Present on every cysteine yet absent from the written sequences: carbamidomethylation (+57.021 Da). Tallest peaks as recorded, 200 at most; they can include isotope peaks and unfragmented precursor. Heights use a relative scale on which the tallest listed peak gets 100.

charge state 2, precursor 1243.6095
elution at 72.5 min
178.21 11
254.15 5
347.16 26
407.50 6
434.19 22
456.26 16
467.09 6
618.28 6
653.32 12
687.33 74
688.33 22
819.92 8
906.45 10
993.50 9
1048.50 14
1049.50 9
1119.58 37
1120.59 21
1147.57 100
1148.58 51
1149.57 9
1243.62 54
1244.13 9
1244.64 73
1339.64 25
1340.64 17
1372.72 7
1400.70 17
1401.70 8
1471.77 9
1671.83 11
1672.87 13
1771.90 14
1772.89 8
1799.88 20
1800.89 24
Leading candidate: RIADYEAASAVPGVAAEQPGVSPSGS, probability 0.90
Molecular formula: C106H168N30O39
Precursor error: -1.6 ppm
Organism: Homo sapiens
Measured neutral mass: 2485.204 Da
Order taken from the database: R1-D4, Y5-A10, P12-V14, A16-E17, P19-V21, P23-S26
Fragment assignments: 254.15 = internal VPG; 347.16 = y4; 434.19 = y5; 456.26 = b4; 687.33 = y8; 688.33 = y8+i; 1048.50 = b10; 1049.50 = b10+i; 1119.58 = a11; 1120.59 = a11+i; 1147.57 = b11; 1148.58 = b11+i; 1243.62 = prec^2; 1339.64 = y15; 1340.64 = y15+i; 1372.72 = a14; 1400.70 = b14; 1401.70 = b14+i; 1471.77 = b15; 1671.83 = b17; 1771.90 = a18; 1772.89 = a18+i; 1799.88 = b18; 1800.89 = b18+i

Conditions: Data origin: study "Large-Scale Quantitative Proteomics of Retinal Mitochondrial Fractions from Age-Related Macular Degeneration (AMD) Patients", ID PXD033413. The sample derives from Homo sapiens. The sample: material: retinal pigment epithelium, organelle-enriched fraction; clinical group: early AMD (Minnesota Grading System stage 2). Cleavage enzyme: trypsin. Acquisition instrument: Orbitrap Fusion Lumos.